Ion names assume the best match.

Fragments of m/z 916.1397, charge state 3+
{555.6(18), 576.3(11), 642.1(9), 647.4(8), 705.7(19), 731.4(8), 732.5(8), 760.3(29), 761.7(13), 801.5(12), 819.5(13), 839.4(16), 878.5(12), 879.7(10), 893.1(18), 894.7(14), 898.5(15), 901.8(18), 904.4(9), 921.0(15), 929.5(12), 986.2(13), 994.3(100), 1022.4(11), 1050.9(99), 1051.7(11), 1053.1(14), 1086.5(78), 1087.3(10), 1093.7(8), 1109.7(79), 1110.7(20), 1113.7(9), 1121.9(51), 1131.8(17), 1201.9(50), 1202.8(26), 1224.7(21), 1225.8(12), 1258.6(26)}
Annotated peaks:
1109.7,y10+
921.0,y17++
994.3,y18++ +F
1050.9,y19++ +L
1086.5,y20++ +A
1121.9,y21++ +A
1201.9,y22++ +C[+57.0215]
1258.6,y23++ +L
576.3,b5+
647.4,b6+ +A
760.3,b7+ +L
819.5,b15++
1110.7,y10+ 13C
Potential peptides:
#1 AC[+57.0215]LC[+57.0215]AALFPNVAVLDPTPLLQQQGK + a sodium ion in place of a proton (+21.982 Da) (site open), low

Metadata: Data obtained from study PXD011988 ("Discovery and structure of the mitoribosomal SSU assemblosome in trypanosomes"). Taxonomy: Trypanosoma brucei brucei TREU927. Experimental condition: strain: TREU927; material: affinity-purified mitoribosomal small subunit assembly intermediate. The peptides result from digestion with trypsin. The instrument used was LTQ Orbitrap Elite. Fragment tolerance: 0.5 m/z.